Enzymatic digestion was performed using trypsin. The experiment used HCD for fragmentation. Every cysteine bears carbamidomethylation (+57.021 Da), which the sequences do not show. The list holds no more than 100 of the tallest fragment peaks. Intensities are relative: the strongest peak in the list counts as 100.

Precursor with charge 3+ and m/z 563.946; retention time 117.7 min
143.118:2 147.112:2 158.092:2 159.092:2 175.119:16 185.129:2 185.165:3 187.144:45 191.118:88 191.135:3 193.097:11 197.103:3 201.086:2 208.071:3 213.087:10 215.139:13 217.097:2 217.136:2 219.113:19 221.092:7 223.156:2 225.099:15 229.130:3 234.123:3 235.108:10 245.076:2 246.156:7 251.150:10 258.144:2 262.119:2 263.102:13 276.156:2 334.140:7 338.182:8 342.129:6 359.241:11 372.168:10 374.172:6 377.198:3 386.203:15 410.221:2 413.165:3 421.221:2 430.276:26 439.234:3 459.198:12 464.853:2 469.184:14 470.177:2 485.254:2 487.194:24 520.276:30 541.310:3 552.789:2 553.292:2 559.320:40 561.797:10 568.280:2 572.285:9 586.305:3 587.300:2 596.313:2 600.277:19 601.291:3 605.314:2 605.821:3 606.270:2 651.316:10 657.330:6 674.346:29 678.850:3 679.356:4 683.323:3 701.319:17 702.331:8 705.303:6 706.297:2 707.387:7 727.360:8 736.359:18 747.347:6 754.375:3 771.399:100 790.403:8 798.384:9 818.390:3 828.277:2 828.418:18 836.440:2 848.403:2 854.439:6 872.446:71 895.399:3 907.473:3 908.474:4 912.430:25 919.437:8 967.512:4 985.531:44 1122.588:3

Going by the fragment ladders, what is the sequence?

The precursor at m/z 563.946 with charge 3+ has a neutral mass of 1688.816 Da.

Reading from the C-terminal end, the y series starts at water plus a proton (19.018):
y1 175.119: +156.101 = R
y2 246.156: +71.037 = A
y3 359.241: +113.085 = L/I
y4 430.276: +71.035 = A
y5 559.320: +129.044 = E
y6 674.346: +115.026 = D
y7 771.399: +97.053 = P
y8 872.446: +101.047 = T
y9 985.531: +113.085 = L/I
y10 1122.588: +137.057 = H
Spacing between the final y ion and MH+: 567.24 = a gap that this step does not resolve

Beginning at a proton (1.007), read the b ions from the N-terminus:
b2 219.113: +218.106 = perhaps A + F (order unknown)
b3 334.140: +115.027 = D
b? 705.303: +371.163 = a gap that this step does not resolve
b? 818.390: +113.087 = L/I
b? 919.437: +101.047 = T

The complement of y 1122.588 lies 234.10 from b 334.140: perhaps A + Y, or F + S, or H + P (order unknown)

Result: [218.106 Da]D[234.10 Da]HLTPDEALAR, incomplete where a mass is shown. Read L as L or I.

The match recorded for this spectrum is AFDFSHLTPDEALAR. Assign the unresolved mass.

218.106 = AF (calculated 218.106)
234.10 = FS (calculated 234.100)
Whole peptide: calculated 1688.816 Da, measured 1688.816.

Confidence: very high
Interpreted peaks:
158.092: y1-NH3+
175.119: y1+
185.129: int. AL
187.144: int. LT-CO
191.118: a2+
197.103: int. SH-CO
201.086: int. EA
213.087: int. PD
215.139: int. LT
217.097: int. FS-H2O
219.113: b2+
223.156: int. HL-CO
225.099: int. SH
229.130: y2-NH3+
235.108: int. FS
245.076: int. DE
246.156: y2+
251.150: int. HL
263.102: int. FD
334.140: b3+
338.182: int. SHL
342.129: int. PDE
359.241: y3+
372.168: int. FSH
377.198: y7-H2O++
386.203: y7++
413.165: int. PDEA
430.276: y4+
487.194: int. DFSH
541.310: y5-H2O+
552.789: y10-H2O++
553.292: y10-H2O++ iso1
559.320: y5+
561.797: y10++
596.313: y11-H2O++
605.314: y11++
605.821: y11++ iso1
674.346: y6+
678.850: y12++
679.356: y12++ iso1
705.303: b6+
727.360: y13-H2O++
736.359: y13++
754.375: y7-NH3+
771.399: y7+
818.390: b7+
854.439: y8-H2O+
872.446: y8+
919.437: b8+
967.512: y9-H2O+
985.531: y9+
1122.588: y10+